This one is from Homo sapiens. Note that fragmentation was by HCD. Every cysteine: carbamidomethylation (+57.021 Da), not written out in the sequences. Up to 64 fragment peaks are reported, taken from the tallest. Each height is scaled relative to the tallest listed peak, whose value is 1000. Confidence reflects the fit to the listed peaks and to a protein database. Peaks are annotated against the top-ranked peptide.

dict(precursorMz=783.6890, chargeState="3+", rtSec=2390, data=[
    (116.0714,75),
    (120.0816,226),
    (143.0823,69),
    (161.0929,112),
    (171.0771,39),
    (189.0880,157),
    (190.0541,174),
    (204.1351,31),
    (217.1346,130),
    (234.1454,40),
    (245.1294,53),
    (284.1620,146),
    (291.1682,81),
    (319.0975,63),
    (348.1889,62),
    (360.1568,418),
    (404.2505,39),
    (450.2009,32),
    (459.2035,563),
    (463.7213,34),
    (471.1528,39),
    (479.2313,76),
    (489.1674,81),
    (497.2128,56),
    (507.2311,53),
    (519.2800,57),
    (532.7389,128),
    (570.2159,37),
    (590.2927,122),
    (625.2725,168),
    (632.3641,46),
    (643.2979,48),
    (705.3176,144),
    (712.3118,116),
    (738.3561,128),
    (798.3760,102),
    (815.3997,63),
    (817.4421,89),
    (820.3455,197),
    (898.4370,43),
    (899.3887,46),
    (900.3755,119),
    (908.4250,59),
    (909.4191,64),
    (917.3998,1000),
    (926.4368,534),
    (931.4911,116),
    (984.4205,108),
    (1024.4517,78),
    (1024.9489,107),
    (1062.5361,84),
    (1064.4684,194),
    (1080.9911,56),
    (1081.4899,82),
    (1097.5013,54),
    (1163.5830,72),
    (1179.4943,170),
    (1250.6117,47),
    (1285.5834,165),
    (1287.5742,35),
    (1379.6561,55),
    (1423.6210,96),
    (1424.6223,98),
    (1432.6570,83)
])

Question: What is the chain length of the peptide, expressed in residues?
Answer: The peptide is 21 residues long.

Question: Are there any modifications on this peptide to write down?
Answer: No, there is none to report.

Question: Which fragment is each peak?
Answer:
- y(2)+, 234.1454
- y(3)+, 348.1889
- y(5)+, 590.2927
- y(6)+, 705.3176
- y(7)+, 820.3455
- y(8)+, 917.3998
- y(8)++, 459.2035
- y(9)+, 1064.4684
- y(9)++, 532.7389
- y(10)+, 1179.4943
- y(12)+, 1423.6210
- y(12)++, 712.3118
- y(18)++, 1024.4517
- y(19)++, 1080.9911
- b(2)+, 189.0880
- b(8)+, 798.3760
- b(9)+, 926.4368
- b(9)++, 463.7213
- b(12)+, 1285.5834
- b(12)++, 643.2979
- b(13)+, 1432.6570
- y(8)-H2O+, 899.3887
- y(8)-NH3+, 900.3755
- y(8)-H2O++, 450.2009
- b(2)-H2O+, 171.0771
- b(3)-H2O+, 284.1620
- b(9)-H2O+, 908.4250
- b(9)-NH3+, 909.4191
- a(2)+, 161.0929
- a(9)+, 898.4370
- internal PF-CO, 217.1346
- internal PF, 245.1294
- internal PFD, 360.1568
- internal PDDNQ, 570.2159
- Imm-F, 120.0816
- y(18)++ isotope, 1024.9489
- y(19)++ isotope, 1081.4899
- y(12)+ isotope, 1424.6223

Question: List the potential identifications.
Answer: STISNSHAQPFDFPDDNQNSK (99%)

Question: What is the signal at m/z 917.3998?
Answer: m/z 917.3998, ion y(8)+, the last 8 residues (PDDNQNSK), charge 1+.

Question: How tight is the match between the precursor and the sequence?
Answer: Theory gives m/z 783.6841; the error is then +6.2 ppm.

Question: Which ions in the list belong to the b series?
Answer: b2, b8, b9, b12 and b13.

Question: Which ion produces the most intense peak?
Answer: Ion y(8)+ is the peak at m/z 917.3998: the last 8 residues (PDDNQNSK), charge 1+.